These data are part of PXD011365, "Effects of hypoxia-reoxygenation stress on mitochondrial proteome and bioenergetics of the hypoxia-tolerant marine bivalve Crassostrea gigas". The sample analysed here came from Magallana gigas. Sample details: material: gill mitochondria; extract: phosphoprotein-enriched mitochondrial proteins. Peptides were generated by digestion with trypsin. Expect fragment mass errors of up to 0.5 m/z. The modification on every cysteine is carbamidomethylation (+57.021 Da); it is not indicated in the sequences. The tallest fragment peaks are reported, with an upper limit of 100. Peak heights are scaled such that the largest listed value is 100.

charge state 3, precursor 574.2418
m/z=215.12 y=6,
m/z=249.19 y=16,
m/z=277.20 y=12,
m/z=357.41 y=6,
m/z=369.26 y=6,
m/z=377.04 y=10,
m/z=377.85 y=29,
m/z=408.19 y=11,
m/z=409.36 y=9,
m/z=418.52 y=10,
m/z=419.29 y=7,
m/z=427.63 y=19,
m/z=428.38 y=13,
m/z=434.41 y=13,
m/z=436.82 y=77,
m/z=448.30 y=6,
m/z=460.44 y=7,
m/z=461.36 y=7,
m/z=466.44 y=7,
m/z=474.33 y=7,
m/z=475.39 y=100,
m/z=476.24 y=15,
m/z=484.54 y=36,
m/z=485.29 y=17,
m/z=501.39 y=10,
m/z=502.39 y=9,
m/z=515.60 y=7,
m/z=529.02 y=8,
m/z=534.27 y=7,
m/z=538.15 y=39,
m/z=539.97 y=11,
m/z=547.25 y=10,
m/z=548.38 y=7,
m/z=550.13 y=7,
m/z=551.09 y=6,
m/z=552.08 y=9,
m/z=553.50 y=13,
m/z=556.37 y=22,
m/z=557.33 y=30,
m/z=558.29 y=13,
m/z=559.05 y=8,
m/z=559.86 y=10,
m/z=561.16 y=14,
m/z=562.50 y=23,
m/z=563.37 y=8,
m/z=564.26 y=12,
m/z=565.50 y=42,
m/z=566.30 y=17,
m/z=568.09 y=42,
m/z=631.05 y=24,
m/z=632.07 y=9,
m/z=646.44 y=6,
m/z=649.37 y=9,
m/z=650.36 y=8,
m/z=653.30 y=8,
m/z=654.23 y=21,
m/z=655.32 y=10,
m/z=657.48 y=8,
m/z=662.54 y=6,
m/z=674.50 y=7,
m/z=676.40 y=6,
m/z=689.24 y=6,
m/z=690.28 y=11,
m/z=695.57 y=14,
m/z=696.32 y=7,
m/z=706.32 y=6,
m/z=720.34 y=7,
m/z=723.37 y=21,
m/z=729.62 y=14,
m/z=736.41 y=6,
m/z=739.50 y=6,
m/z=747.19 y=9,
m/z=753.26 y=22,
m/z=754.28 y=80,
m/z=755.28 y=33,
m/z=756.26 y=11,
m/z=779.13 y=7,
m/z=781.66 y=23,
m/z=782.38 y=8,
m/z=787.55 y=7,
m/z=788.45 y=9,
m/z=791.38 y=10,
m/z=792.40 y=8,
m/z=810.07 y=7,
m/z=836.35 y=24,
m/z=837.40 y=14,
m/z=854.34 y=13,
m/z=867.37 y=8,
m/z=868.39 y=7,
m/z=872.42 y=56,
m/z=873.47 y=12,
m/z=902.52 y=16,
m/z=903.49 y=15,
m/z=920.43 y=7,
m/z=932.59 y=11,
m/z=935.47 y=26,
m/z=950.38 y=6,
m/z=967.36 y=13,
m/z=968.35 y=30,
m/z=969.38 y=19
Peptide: CYSNEVTIWCTCK [confident, 99%]
Modified residues: only the fixed ones
Molecular formula: C72H109N19O24S3
Theoretical neutral mass: 1719.7055 Da
Error: -1.1 ppm
Bond coverage: 5 of 12
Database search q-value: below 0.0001
Residues the ladder does not order: C1-E5, W9-C10, T11-K13
Explained peaks: b6^2 (377.04), y3 (408.19), b7^2 (427.63), y6^2 (434.41), b8-H2O^2 (475.39), b8^2 or y7^2 (484.54), y8^2 (534.27), b5 (654.23), b5 M+1 (655.32), b6 (753.26), y5 (754.28), y5 M+1 (755.28), b7-H2O (836.35), b7-H2O M+1 (837.40), b7 (854.34), y6 (867.37), b8 (967.36), y7 (968.35), y7 M+1 (969.38)